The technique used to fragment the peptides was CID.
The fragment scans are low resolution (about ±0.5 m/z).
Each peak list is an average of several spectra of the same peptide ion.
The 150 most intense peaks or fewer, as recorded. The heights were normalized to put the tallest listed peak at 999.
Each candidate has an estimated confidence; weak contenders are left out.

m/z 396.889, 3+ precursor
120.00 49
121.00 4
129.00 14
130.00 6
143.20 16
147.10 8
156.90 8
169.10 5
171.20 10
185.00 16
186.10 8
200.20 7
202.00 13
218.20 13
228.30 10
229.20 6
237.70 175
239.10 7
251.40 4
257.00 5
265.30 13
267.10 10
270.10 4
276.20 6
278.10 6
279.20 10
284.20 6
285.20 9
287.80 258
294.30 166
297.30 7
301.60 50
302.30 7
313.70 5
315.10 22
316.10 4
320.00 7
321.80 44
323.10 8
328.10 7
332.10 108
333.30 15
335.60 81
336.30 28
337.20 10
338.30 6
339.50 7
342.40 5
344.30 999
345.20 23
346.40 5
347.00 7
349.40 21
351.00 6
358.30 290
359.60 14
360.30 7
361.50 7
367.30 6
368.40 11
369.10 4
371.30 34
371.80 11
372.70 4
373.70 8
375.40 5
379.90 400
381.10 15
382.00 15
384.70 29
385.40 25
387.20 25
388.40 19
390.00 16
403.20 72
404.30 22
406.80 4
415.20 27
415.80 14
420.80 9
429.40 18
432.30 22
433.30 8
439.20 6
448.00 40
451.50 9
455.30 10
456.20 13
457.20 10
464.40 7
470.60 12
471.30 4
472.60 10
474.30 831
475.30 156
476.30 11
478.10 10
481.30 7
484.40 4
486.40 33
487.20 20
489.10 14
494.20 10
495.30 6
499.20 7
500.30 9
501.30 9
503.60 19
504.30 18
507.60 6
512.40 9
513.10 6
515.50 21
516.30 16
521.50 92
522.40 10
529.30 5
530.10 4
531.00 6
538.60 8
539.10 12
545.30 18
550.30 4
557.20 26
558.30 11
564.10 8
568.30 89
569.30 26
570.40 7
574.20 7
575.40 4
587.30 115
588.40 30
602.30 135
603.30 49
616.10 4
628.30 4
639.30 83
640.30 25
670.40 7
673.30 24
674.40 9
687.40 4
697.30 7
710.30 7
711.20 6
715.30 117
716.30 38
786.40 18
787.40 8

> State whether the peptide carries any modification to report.
No, there is none to report.

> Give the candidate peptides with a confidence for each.
FFHGLLAANAK 99%

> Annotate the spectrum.
y5 (474.30); b6²⁺ (358.30); y5²⁺ (237.70); y6²⁺ (294.30); y5 M+1 (475.30); b5 (602.30); b6 (715.30); y6 (587.30); y3 (332.10); y10²⁺ (521.50); y4 (403.20); b5²⁺ (301.60); b5 M+1 (603.30); b6 M+1 (716.30); b9²⁺ (486.40); y6 M+1 (588.40); b7-H2O²⁺ (384.70); y3-NH3 (315.10); y4 M+1 (404.30); b3 (432.30); b3 M+1 (433.30)

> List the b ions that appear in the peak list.
b3, b5, b6 and b9.